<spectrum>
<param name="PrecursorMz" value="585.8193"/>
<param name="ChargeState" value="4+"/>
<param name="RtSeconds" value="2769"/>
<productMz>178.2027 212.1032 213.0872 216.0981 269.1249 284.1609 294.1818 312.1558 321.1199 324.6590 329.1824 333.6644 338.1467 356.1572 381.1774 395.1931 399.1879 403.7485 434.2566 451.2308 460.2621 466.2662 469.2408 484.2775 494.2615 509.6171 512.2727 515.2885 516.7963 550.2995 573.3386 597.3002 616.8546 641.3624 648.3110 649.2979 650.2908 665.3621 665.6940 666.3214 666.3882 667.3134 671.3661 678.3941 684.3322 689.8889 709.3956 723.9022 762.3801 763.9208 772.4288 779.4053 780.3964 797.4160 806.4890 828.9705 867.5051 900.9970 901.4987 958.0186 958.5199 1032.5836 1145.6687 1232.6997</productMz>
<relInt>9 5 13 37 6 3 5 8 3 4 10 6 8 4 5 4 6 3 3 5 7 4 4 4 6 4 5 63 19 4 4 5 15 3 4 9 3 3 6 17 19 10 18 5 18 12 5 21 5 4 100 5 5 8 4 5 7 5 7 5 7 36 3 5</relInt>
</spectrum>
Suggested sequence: TNLPNGSLPDVSLPEKKAGQKF [99%]
Modified residues: none
Chemical formula: C104H170N28O33
Intensity explained: 78%
Source protein: Uncharacterized protein (LOC112272658, A0A2K1IX92)
Location: 257-278
Species: Physcomitrium patens
Precursor neutral mass: 2339.248 Da
Residues the ladder does not order: T1-N2, P14-E15, A18-Q20, K21-F22
Annotated peaks: 294.1818 = y2 | 550.2995 = y5 | 678.3941 = y6 | 806.4890 = y7 | 403.7485 = y7^2 | 1032.5836 = y9 | 516.7963 = y9^2 | 1145.6687 = y10 | 573.3386 = y10^2 | 1232.6997 = y11 | 616.8546 = y11^2 | 666.3882 = y12^2 | 723.9022 = y13^2 | 772.4288 = y14^2 | 515.2885 = y14^3 | 828.9705 = y15^2 | 900.9970 = y17^2 | 958.0186 = y18^2 | 671.3661 = y19^3 | 216.0981 = b2 | 329.1824 = b3 | 597.3002 = b6 | 684.3322 = b7 | 797.4160 = b8 | 763.9208 = y14-17^2 | 312.1558 = b3-17 | 666.3214 = b7-18 | 779.4053 = b8-18 | 780.3964 = b8-17 | 212.1032 = int(PN) | 213.0872 = int(PD) | 269.1249 = int(PNG) | 356.1572 = int(PNGS) | 399.1879 = int(PDVS) | 469.2408 = int(PNGSL) | 512.2727 = int(PDVSL) | 901.4987 = y17^2 isotope | 958.5199 = y18^2 isotope

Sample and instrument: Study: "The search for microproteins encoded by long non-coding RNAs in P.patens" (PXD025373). Organism(s): Physcomitrium patens. Experimental condition: material: gametophore; extract: endogenous peptides. Data were acquired on peptides that had not been treated with a protease. Tandem mass spectra were obtained on Q Exactive HF by means of HCD fragmentation.